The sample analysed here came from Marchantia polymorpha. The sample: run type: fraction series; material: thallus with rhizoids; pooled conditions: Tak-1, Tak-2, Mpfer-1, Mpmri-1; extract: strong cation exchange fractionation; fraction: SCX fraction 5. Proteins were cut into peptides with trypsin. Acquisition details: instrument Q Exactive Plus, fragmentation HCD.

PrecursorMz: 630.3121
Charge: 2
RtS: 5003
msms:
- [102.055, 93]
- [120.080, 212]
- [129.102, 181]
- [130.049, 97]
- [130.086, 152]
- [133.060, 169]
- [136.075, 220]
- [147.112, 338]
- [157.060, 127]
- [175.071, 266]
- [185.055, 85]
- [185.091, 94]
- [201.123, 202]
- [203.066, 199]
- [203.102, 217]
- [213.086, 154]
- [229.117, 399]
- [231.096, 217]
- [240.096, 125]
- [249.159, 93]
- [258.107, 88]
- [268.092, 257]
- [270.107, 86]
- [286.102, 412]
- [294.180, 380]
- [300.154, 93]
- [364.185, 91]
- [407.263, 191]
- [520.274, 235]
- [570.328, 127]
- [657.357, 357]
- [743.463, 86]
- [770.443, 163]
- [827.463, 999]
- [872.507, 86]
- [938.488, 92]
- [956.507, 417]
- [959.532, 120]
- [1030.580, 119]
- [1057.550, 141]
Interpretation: DSTEGLSYLFK (confidence 99%)
Elemental formula: C57H86N12O20 | Calculated mass: 1258.6081 Da | Precursor mass error: +1.2 ppm | Bonds covered: 9 of 10 | Measured neutral mass: 1258.610 Da | Order not fixed by the main ion series: D1-S2
Labelled peaks:
- 827.46: y7
- 956.51: y8
- 286.10: b3-H2O
- 294.18: y2
- 657.36: y5
- 147.11: y1
- 175.07: a2
- 520.27: y9-H2O^2
- 136.08: immonium Y
- 231.10: int(TE)
- 203.10: int(TE-CO)
- 120.08: immonium F
- 201.12: int(LS)
- 203.07: b2
- 407.26: y3
- 129.10: y1-H2O
- 770.44: y6
- 213.09: int(TE-H2O)
- 130.09: y1-NH3
- 1057.55: y9
- 570.33: y4
- 300.15: int(EGL)
- 102.06: immonium E
- 938.49: y8-H2O
- 364.19: int(LSY)
- 185.06: b2-H2O